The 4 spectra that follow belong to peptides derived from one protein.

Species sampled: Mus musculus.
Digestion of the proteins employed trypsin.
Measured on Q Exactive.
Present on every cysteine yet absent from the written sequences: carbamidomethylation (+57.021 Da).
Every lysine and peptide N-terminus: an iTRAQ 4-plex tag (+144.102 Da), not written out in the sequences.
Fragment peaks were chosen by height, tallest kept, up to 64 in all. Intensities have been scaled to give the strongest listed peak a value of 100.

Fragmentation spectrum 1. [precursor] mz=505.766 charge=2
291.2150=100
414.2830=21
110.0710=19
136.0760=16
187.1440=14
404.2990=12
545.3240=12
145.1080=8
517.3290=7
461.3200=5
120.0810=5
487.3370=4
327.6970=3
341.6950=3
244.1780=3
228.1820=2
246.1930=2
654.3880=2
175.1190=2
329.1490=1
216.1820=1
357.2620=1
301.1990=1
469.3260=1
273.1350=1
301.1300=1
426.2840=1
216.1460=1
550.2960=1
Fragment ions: [(110.0710, "immonium H"), (120.0810, "immonium F"), (136.0760, "immonium Y"), (145.1080, "cleaved tag"), (216.1820, "a1"), (244.1780, "b1"), (329.1490, "y2"), (341.6950, "b5++"), (357.2620, "b2"), (414.2830, "b3"), (517.3290, "a4"), (545.3240, "b4")]
Call: VIGMHYF
P(correct): 0.95

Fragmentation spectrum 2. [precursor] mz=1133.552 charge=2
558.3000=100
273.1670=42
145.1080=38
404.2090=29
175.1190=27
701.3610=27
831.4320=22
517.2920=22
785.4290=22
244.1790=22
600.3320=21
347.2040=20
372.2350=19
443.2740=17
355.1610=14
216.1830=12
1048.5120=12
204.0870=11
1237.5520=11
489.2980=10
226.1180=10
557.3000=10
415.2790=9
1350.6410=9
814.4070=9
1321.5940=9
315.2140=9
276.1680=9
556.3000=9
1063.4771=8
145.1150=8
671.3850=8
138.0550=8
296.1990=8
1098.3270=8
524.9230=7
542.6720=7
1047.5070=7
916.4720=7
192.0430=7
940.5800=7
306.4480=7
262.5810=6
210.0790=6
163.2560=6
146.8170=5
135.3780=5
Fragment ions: [(145.1080, "cleaved tag"), (175.1190, "y1"), (216.1830, "a1"), (226.1180, "int PQ"), (244.1790, "b1"), (276.1680, "y2"), (315.2140, "b2"), (347.2040, "y3"), (355.1610, "int PQE"), (372.2350, "b3"), (415.2790, "a4"), (443.2740, "b4"), (558.3000, "b5"), (671.3850, "b6"), (701.3610, "y6"), (785.4290, "b7"), (916.4720, "b8"), (1063.4771, "y9"), (1237.5520, "y11"), (1350.6410, "y12")]
Call: VAGADINMLSSCTTPQEATR
P(correct): 0.99

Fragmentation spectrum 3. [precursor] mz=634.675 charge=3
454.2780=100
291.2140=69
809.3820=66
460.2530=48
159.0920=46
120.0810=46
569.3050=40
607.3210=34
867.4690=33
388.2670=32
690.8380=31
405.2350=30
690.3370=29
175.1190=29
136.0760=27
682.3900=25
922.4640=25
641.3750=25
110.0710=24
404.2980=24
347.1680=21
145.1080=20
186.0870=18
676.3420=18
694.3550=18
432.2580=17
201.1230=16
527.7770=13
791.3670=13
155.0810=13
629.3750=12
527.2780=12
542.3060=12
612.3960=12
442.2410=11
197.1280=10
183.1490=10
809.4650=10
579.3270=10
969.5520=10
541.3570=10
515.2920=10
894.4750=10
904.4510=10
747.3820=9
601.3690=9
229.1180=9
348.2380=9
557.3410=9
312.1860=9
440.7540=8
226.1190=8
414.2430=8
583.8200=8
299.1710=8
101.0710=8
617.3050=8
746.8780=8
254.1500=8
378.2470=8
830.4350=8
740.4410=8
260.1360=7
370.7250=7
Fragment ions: [(101.0710, "immonium Q"), (120.0810, "immonium F"), (136.0760, "immonium Y"), (145.1080, "cleaved tag"), (186.0870, "int GQ"), (201.1230, "int SI"), (229.1180, "int N[Deamidated]L"), (260.1360, "b1"), (291.2140, "y1"), (299.1710, "int IGQ"), (347.1680, "b2"), (432.2580, "a3"), (442.2410, "b3-H2O"), (454.2780, "y2"), (460.2530, "b3"), (569.3050, "y3"), (579.3270, "a4"), (607.3210, "b4"), (676.3420, "b5-H2O"), (682.3900, "y4"), (694.3550, "b5"), (791.3670, "b6-H2O"), (809.3820, "b6"), (867.4690, "y6"), (894.4750, "a7"), (904.4510, "b7-H2O"), (922.4640, "b7")]
Call: DSIFSN[Deamidated]LIGQLDYK
P(correct): 0.99

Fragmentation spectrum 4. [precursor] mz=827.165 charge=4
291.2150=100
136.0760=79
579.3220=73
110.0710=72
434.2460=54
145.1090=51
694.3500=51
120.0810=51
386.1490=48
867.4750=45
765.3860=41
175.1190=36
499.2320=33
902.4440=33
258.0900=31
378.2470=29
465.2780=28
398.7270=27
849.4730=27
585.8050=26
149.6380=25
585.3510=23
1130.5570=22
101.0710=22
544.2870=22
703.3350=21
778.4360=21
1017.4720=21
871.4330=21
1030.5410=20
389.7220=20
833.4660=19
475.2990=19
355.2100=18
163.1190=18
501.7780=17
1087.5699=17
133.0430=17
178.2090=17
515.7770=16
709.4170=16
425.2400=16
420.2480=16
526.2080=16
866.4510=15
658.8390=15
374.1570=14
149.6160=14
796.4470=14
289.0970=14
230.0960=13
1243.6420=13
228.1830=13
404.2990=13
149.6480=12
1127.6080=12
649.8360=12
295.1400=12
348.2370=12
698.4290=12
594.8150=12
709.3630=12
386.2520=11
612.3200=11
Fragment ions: [(101.0710, "immonium Q"), (110.0710, "immonium H"), (120.0810, "immonium F"), (133.0430, "immonium C(cam)"), (136.0760, "immonium Y"), (145.1090, "cleaved tag"), (230.0960, "int PC-CO"), (258.0900, "int PC"), (289.0970, "int CQ"), (291.2150, "y1"), (355.2100, "b3++"), (378.2470, "y2"), (386.1490, "int PCQ"), (389.7220, "b4-H2O++"), (398.7270, "b4++"), (425.2400, "b5-H2O++"), (434.2460, "b5++"), (465.2780, "y3"), (499.2320, "int PCQL"), (515.7770, "b6++"), (544.2870, "b7++"), (579.3220, "y4"), (585.8050, "b8-H2O++"), (594.8150, "b8++"), (612.3200, "int PCQLL"), (649.8360, "b9-H2O++"), (658.8390, "b9++"), (694.3500, "y5"), (709.4170, "b3"), (765.3860, "y6"), (778.4360, "b4-H2O"), (796.4470, "b4"), (849.4730, "b5-H2O"), (867.4750, "b5"), (871.4330, "y14++"), (902.4440, "y7"), (1017.4720, "y8"), (1030.5410, "b6"), (1087.5699, "b7"), (1130.5570, "y9"), (1243.6420, "y10")]
Call: KYESAYGTQFTPCQLLLDHAN[Deamidated]NSSK
P(correct): 0.98

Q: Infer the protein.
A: Trifunctional enzyme subunit alpha, mitochondrial (Hadha, Q8BMS1).

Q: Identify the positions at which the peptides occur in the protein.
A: VAGADINMLSSCTTPQEATR (99-118), DSIFSNLIGQLDYK (423-436), VIGMHYF (494-500), KYESAYGTQFTPCQLLLDHANNSSK (735-759).

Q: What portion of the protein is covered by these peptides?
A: 9% of the sequence (66 out of 763 residues).